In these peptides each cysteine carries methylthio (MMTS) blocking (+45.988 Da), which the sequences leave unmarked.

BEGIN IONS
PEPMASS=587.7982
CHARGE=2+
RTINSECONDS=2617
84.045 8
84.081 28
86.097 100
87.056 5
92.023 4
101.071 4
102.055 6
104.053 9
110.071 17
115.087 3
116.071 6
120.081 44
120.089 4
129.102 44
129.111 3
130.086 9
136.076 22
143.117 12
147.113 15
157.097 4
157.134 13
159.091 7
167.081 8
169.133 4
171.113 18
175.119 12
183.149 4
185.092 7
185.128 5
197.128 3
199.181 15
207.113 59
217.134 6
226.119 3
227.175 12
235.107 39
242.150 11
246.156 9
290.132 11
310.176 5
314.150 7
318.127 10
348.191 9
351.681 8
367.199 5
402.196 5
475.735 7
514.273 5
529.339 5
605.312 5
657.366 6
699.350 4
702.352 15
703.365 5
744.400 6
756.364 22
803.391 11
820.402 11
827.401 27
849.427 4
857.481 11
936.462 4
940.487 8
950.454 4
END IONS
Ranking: no confident match
Observed mass: 1173.582 Da

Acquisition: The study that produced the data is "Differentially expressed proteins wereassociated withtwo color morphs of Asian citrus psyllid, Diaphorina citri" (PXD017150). Source species: Diaphorina citri. The proteins were cleaved with trypsin. Spectra from Q Exactive.